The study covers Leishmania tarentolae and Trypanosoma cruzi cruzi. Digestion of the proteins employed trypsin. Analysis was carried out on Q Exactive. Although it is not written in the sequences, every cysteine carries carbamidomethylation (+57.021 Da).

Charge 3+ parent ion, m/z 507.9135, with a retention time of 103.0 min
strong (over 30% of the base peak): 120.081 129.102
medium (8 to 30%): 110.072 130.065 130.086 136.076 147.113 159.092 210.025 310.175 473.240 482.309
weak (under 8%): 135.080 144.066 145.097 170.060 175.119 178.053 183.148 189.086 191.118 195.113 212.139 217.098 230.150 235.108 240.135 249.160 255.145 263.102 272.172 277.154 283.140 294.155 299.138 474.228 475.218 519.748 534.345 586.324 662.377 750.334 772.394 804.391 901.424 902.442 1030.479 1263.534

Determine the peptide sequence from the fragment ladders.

The 3+ precursor at m/z 507.9135 corresponds to a neutral mass of 1520.719 Da.

y-ion ladder, read starting at the C-terminus, from H2O plus a proton (19.018):
y1 147.113: +128.095 = K
y2 310.175: +163.062 = Y
y3 473.240: +163.065 = Y
y4 586.324: +113.084 = L/I
y5 772.394: +186.070 = W
y7 1030.479: +258.085 = perhaps E + E
Spacing between the final y ion and MH+: 491.25 = an unresolved gap

The b series goes from the N-terminus, and its starting value is a proton (1.007):
b2 263.102: +262.095 = a gap, perhaps D + F, or M + M
b? 750.334: +487.232 = an unresolved gap

From b 263.102, y 1030.479 and the neutral mass: 229.15 = a gap, perhaps K + T

These steps get as far as [gap 262.095][gap 229.15][gap 258.085]WLYYK, leaving the gaps open. I and L are not distinguished.

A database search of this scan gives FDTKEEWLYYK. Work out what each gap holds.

262.095 Da is FD, whose residues add up to 262.095.
229.15 Da is TK, whose residues add up to 229.143.
258.085 Da is EE, whose residues add up to 258.085.
Whole peptide: calculated 1520.719 Da, measured 1520.719.

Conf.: 0.99
Marked peaks:
120.081  imm(F)
129.102  y1-18
130.086  y1-17
136.076  imm(Y)
147.113  y1
159.092  imm(W)
212.139  internal TK-18
230.150  internal TK
235.108  a2
249.160  internal LY-28
263.102  b2
277.154  internal LY
310.175  y2
473.240  y3
474.228  b4-18
475.218  b4-17
586.324  y4
750.334  b6
772.394  y5
1030.479  y7